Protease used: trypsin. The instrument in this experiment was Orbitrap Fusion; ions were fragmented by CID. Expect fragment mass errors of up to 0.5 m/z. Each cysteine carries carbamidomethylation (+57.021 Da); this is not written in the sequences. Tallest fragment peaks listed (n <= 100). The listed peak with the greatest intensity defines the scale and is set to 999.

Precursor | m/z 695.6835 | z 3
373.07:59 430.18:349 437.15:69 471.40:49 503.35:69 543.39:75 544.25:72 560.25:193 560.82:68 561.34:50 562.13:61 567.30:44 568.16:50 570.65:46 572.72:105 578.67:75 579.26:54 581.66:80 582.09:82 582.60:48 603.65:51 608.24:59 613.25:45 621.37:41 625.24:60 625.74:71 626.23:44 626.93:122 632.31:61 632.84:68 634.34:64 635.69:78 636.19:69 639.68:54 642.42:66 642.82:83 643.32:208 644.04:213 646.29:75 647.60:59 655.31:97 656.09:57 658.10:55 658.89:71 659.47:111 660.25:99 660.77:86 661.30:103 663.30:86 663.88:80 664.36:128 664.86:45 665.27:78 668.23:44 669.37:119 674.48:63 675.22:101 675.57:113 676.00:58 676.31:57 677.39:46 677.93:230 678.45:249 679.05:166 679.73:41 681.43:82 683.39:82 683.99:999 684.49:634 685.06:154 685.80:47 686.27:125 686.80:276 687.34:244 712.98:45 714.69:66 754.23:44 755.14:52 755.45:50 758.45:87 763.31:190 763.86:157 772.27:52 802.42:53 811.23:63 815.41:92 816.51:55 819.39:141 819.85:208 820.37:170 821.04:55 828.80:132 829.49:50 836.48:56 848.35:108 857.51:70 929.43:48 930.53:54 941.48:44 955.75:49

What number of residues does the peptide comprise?
21 amino acid residues.

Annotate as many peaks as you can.
683.99 is b14-H2O 2+; 430.18 is y4; 664.36 is b13 2+; 626.93 is b12-H2O 2+; 572.72 is y12 2+; 815.41 is y9; 758.45 is y8; 683.39 is y7-H2O; 816.51 is y9 M+1; 929.43 is y10; 941.48 is b9

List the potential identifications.
1) KLDENGNGLNTNGGGTIGPTR 0.99

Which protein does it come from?
UBP1-associated protein 2C (UBA2C, Q9LKA4), residues 8 to 28.

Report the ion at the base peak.
Identity of m/z 683.99: b14-H2O 2+ - the first 14 residues (KLDENGNGLNTNGG), charge 2+ after loss of water.

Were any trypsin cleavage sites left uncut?
The sequence shows 1: after K1.

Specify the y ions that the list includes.
y4, y8, y9, y10 and y12.